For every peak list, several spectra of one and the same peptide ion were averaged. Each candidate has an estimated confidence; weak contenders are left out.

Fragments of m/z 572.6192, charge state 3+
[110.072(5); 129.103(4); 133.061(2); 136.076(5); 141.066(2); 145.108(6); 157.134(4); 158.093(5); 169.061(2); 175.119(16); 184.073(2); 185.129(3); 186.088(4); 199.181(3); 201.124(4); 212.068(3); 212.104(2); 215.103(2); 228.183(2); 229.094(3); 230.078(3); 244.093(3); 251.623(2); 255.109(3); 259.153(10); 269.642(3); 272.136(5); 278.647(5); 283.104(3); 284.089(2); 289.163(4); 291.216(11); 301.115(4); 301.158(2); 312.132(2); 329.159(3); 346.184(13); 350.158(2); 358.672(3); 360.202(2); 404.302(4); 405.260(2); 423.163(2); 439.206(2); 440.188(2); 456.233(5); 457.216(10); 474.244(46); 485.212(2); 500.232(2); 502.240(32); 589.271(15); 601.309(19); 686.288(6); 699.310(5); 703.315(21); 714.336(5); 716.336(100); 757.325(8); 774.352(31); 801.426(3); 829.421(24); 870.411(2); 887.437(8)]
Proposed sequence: [iTRAQ4plex]-NENVDIIANDQGNR - confident
Modifications: an iTRAQ 4-plex tag on the N-terminus
Monoisotopic mass: 1714.8356 Da
Matched intensity: 82%
Cleavages seen: 12 of 13
Assignments:
175.119,y1 +R
289.163,y2 +N
346.184,y3 +G
474.244,y4 +Q
589.271,y5 +D
703.315,y6 +N
774.352,y7 +A
887.437,y8 +I
259.153,b1 +[iTRAQ4plex]-N
502.240,b3 +EN
601.309,b4 +V
716.336,b5 +D
829.421,b6 +I
158.093,y1-NH3
272.136,y2-NH3
329.159,y3-NH3
456.233,y4-H2O
457.216,y4-NH3
686.288,y6-NH3
757.325,y7-NH3
870.411,y8-NH3
485.212,b3-NH3
699.310,b5-NH3
360.202,a2
801.426,a6
157.134,internal IA-CO
185.129,internal IA
186.088,internal AN
215.103,internal VD
230.078,internal ND
244.093,internal EN
301.115,internal AND
145.108,whole tag

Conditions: In terms of species, the sample is from Plasmodium falciparum. Fragmented using HCD.